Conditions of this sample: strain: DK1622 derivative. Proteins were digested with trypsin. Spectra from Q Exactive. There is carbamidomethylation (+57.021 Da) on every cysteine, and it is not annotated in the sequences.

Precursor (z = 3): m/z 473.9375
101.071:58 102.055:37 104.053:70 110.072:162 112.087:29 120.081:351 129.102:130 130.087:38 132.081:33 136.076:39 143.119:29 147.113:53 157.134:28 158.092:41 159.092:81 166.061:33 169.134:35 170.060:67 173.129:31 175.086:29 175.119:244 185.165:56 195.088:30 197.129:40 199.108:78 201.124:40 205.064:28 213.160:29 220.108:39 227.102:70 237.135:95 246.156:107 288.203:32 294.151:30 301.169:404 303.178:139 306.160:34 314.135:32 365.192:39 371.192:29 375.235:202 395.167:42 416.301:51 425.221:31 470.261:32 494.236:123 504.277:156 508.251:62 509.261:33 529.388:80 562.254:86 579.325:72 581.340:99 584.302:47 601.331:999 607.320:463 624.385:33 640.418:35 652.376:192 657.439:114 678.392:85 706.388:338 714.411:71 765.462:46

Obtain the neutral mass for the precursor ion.
The value is 1418.791 Da, the product of (m/z − 1.00728) and 3.

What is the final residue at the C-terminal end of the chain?
Arginine, R.

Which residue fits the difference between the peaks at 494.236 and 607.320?
For a gap of 113.084, the match is leucine or isoleucine (L/I), with residue mass 113.084.

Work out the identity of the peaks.
175.119,y1 +R
288.203,y2 +L
375.235,y3 +S
504.277,y4 +E
601.331,y5 +P
301.169,y5++
714.411,y6 +I
237.135,b2 +VH
365.192,b4 +GA
494.236,b5 +E
607.320,b6 +L
706.388,b7 +V
158.092,y1-NH3
584.302,y5-NH3
579.325,a6
678.392,a7
173.129,internal SL-CO
185.165,internal LV-CO
195.088,internal HG
199.108,internal PE-CO
201.124,internal SL
213.160,internal LV
227.102,internal PE
314.135,internal PES
371.192,internal GAEL
395.167,internal HGAE
102.055,imm E
110.072,imm H
112.087,imm R-NH3

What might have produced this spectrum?
VHGAELVIPESLR
Probability correct: 0.99